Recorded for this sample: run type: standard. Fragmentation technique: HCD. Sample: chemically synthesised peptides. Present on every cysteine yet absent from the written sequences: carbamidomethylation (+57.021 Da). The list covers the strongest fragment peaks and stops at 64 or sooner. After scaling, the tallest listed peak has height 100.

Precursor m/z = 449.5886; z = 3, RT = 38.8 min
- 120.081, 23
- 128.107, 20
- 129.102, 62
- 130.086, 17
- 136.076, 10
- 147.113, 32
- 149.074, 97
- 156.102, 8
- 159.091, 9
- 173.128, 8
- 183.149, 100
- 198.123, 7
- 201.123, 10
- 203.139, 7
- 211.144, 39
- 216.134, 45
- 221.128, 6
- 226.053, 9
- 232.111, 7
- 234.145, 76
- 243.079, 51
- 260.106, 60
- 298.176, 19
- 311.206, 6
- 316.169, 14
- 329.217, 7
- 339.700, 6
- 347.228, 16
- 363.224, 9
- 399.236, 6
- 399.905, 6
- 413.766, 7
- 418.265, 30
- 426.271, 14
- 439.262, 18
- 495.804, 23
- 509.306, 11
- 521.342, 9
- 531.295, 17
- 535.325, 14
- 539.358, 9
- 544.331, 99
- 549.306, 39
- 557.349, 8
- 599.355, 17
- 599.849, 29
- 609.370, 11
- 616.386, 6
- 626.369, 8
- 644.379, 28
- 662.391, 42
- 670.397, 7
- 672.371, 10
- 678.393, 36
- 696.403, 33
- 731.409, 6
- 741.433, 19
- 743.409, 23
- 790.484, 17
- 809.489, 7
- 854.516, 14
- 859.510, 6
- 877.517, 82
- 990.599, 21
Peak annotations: y1-H2O (129.102), y1-NH3 (130.086), y1 (147.113), internal PL-CO (183.149), y4-NH3++ (201.123), internal PL (211.144), y2-H2O (216.134), a2 (232.111), y2 (234.145), b2-NH3 (243.079), b2 (260.106), internal PLS (298.176), internal LMA (316.169), y3-H2O (329.217), y3 (347.228), y10+++ (363.224), y4 (418.265), internal PLSK (426.271), y8++ (439.262), y9++ (495.804), y5-H2O (531.295), y10-H2O++ (535.325), internal PLSKL (539.358), y10++ (544.331), y5 (549.306), y11-H2O++ (599.355), y11-NH3++ (599.849), y6-H2O (644.379), y6 (662.391), internal PLSKLM (670.397), y7 (790.484), y8-H2O (859.510), y8 (877.517), y9 (990.599)
Peptide call: MQPLSKLMAISK
Assignment confidence: very high
PTMs: none; Explained intensity: 71%; Cleavages seen: 10 of 11; Precursor neutral mass: 1345.744 Da; Residues whose order the peaks leave open: M1-Q2